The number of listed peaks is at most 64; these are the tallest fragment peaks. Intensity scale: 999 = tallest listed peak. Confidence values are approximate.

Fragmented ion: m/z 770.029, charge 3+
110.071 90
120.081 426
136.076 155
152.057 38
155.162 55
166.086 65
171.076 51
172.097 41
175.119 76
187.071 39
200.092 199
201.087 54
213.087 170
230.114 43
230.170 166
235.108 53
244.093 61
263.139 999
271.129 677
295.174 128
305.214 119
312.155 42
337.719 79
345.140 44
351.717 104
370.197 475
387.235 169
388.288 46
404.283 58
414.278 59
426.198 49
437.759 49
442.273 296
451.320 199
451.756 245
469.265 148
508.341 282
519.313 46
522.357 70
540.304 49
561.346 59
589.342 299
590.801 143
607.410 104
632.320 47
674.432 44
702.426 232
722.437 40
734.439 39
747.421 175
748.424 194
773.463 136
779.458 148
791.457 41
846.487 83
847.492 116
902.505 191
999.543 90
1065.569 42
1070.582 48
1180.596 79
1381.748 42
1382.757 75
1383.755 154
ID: [TMTpro]-HFIAEYDTSTQDFGEPF (high)
Modifications: a TMTpro tag on the N-terminus | Chemical formula: C100[13C]7H147N21[15N]2O34 | Calculated monoisotopic mass: 2307.0656 Da | Explained intensity: 49% | Backbone bonds with an ion: 9 of 16 | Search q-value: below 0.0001 | Source protein: Isoform 2 of Periphilin-1 (PPHLN1, Q8NEY8-2) | Position in protein: 358-374 | Neutral mass: 2307.065 Da
Peak assignments:
- 166.086: y1
- 263.139: y2
- 442.273: b1
- 589.342: b2
- 295.174: b2(2+)
- 702.426: b3
- 351.717: b3(2+)
- 773.463: b4
- 387.235: b4(2+)
- 902.505: b5
- 451.756: b5(2+)
- 1065.569: b6
- 1180.596: b7
- 590.801: b7(2+)
- 632.320: b8-H2O(2+)
- 414.278: a1
- 561.346: a2
- 674.432: a3
- 187.071: internal GE
- 201.087: internal AE
- 230.114: internal TQ
- 244.093: internal QD
- 345.140: internal TQD
- 110.071: Imm-H
- 120.081: Imm-F
- 136.076: Imm-Y
- 305.214: whole tag

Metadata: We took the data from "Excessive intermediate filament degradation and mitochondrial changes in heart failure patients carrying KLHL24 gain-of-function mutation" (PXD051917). Species: Homo sapiens. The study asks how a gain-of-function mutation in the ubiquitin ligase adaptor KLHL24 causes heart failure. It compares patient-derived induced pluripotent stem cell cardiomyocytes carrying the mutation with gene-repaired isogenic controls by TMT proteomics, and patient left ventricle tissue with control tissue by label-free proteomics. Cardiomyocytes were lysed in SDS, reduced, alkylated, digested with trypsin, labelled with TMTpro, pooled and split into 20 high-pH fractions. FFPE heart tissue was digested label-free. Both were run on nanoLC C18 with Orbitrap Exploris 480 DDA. Cleaved with trypsin. Spectra from Orbitrap Exploris 480, fragmentation method HCD.